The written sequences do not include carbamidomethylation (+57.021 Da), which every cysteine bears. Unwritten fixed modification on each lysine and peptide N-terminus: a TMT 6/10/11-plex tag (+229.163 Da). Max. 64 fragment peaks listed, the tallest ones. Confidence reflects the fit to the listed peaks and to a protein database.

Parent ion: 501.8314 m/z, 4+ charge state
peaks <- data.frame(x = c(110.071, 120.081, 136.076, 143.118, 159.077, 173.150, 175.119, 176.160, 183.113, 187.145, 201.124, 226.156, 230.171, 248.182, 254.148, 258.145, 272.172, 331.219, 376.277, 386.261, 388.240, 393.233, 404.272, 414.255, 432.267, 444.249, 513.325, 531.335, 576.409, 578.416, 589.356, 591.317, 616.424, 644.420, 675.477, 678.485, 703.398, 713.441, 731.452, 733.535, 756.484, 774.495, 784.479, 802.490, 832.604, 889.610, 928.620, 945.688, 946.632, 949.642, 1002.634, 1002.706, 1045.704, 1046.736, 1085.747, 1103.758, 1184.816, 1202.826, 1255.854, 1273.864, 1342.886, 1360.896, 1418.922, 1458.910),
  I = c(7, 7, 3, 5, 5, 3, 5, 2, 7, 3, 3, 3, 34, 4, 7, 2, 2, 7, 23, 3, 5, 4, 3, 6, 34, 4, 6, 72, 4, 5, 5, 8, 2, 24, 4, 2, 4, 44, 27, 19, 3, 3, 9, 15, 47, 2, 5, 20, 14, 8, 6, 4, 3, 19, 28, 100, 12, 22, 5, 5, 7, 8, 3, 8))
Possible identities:
#1 TTVISAVGTIVKK	very high
Modifications: only the fixed ones | Monoisotopic mass: 2003.2963 Da | Matched intensity: 80% | Cleavages seen: 12 of 12 | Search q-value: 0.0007 | Precursor neutral mass: 2003.296 Da | Order not shown by the fragments: none
Peak annotations: 376.277 y1 | 733.535 y2 | 832.604 y3 | 945.688 y4 | 1046.736 y5 | 1103.758 y6 | 1202.826 y7 | 1273.864 y8 | 1360.896 y9 | 331.219 b1 | 432.267 b2 | 531.335 b3 | 644.420 b4 | 731.452 b5 | 802.490 b6 | 1085.747 y6-18 | 1184.816 y7-18 | 1255.854 y8-18 | 1342.886 y9-18 | 414.255 b2-18 | 513.325 b3-18 | 713.441 b5-18 | 784.479 b6-18 | 404.272 a2 | 616.424 a4 | 774.495 a6 | 159.077 int(SA) | 183.113 int(TV-18) | 201.124 int(TV) | 258.145 int(SAV) | 230.171 whole tag

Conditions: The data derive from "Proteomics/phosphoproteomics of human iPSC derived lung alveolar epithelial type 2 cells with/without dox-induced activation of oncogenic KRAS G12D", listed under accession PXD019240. Sample origin: Homo sapiens. Recorded for this sample: strain: iPSC line with NKX2-1 GFP and SFTPC tdTomato reporters; material: iPSC-derived alveolar epithelial type 2 cells; genotype: doxycycline-inducible KRAS G12D in AAVS1; extract: whole proteome; tmt mix: doxycycline vs vehicle. The digestion used trypsin. Spectra from Q Exactive HF-X. The software merged each recognised isotope cluster into one peak at charge 1.